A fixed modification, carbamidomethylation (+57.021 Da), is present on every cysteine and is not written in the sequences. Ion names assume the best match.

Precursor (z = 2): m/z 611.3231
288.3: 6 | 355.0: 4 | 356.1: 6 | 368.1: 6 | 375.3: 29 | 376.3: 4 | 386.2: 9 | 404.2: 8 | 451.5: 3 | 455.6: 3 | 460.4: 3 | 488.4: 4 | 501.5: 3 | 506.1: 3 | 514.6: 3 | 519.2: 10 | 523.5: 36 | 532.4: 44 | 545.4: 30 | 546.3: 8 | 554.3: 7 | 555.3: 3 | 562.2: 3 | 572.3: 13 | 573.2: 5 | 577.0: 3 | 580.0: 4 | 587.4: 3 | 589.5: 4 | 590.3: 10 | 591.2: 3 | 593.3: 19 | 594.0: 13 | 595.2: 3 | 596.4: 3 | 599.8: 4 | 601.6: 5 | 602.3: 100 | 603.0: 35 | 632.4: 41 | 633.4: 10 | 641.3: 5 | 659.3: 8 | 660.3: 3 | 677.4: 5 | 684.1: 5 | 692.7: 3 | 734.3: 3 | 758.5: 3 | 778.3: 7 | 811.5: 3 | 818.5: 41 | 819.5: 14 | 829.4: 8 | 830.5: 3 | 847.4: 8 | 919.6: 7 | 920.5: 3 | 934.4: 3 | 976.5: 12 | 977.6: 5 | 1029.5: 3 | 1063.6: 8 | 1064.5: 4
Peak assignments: y2 +LR 288.3, y3 +S 375.3, y4 +L 488.4, y5 +G 545.4, y6 +S 632.4, y7 +W 818.5, y8 +T 919.6, y9 +G 976.5, y10 +S 1063.6, y10^2 532.4, b5 404.2, b6 +W 590.3, b7 +S 677.4, b8 +G 734.3, b9 +L 847.4, b10 +S 934.4, y10-18^2 523.5, b5-18 386.2, b6-18 572.3, b7-18 659.3, b9-18 829.4, b11-18 1029.5, precursor-18^2 602.3, y5+i 546.3, b6-18+i 573.2, b6+i 591.2, y6+i 633.4, b7-18+i 660.3, y7+i 819.5, b9-18+i 830.5, y8+i 920.5, y9+i 977.6, y10+i 1064.5
Peptide matches:
#1 SASGTWSGLSLR [99%]
PTMs: none
Calculated monoisotopic mass: 1220.6149 Da
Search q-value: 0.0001
Precursor neutral mass: 1220.632 Da
Order taken from the database: S1-A2, L11-R12

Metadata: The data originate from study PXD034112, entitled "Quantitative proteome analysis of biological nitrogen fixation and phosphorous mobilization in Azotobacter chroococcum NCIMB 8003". Cleaved with trypsin. Instrument: Orbitrap Fusion (fragmentation by CID). Fragment tolerance: 0.5 m/z.